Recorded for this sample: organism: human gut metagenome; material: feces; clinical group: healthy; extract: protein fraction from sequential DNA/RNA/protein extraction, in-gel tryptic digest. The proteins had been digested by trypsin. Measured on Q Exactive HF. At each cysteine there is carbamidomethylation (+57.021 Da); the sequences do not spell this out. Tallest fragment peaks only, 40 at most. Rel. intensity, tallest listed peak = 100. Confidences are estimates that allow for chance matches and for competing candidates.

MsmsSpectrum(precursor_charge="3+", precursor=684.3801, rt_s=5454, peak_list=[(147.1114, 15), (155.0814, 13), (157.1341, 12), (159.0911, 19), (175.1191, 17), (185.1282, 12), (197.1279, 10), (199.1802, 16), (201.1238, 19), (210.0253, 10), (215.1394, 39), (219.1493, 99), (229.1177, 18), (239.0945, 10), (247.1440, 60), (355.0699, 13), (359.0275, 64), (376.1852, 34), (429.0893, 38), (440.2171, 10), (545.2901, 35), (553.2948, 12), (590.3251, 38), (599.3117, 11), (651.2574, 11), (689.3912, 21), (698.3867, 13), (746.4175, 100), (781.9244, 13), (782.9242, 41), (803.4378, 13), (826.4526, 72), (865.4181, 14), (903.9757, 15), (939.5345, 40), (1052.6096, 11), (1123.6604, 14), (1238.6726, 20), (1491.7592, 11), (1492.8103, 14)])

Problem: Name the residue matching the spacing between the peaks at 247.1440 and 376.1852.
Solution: It works out to 129.0412, which fits glutamate (E) (residue mass 129.0426).

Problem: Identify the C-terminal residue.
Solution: Arginine (R)

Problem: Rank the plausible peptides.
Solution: FVELAPGVDALLHVSQISR [99%]

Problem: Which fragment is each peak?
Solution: {"175.12": "y1", "590.33": "y5", "689.39": "y6", "826.45": "y7", "939.53": "y8", "1052.61": "y9", "1123.66": "y10", "1238.67": "y11", "746.42": "y14(2+)", "781.92": "y15(2+)", "247.14": "b2", "376.19": "b3", "219.15": "a2", "155.08": "internal PG", "157.13": "internal LA-CO", "185.13": "internal LA", "201.12": "internal IS", "229.12": "internal VE", "553.29": "internal PGVDAL"}

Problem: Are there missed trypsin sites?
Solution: No, none.

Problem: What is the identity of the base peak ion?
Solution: The peak at m/z 746.4175 is y14(2+): the last 14 residues (PGVDALLHVSQISR), charge 2+.

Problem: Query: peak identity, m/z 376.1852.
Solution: It is b3 at m/z 376.1852: the first 3 residues (FVE), charge 1+.